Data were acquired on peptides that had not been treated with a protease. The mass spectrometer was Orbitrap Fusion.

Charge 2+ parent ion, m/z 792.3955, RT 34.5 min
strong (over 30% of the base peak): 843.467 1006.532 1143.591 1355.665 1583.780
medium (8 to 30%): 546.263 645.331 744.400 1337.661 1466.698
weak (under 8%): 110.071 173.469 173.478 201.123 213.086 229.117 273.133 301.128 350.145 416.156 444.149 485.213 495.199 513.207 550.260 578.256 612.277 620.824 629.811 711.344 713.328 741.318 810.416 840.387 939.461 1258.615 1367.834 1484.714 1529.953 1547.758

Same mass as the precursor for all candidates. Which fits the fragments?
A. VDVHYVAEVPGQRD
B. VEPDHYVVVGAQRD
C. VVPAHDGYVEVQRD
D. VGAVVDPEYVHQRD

Option B: VEPDHYVVVGAQRD. In terms of matched b and y ions, the counts are 1 for A, 15 for B, 1 for C and 1 for D.

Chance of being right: 99%
Peak annotations:
mz,ion
110.07,H immonium
201.12,a(2)
213.09,int PD
229.12,b(2)
273.13,int HY-28
301.13,int HY
350.15,int PDH
416.16,int DHY
513.21,int PDHY
546.26,y(5)
550.26,a(5)
578.26,b(5)
612.28,int PDHYV
629.81,y(11)^2+
645.33,y(6)
711.34,int PDHYVV
713.33,a(6)
741.32,b(6)
744.40,y(7)
840.39,b(7)
843.47,y(8)
939.46,b(8)
1006.53,y(9)
1143.59,y(10)
1258.62,y(11)
1337.66,y(12)-18
1355.67,y(12)
1466.70,y(13)-18
1484.71,y(13)
1583.78,p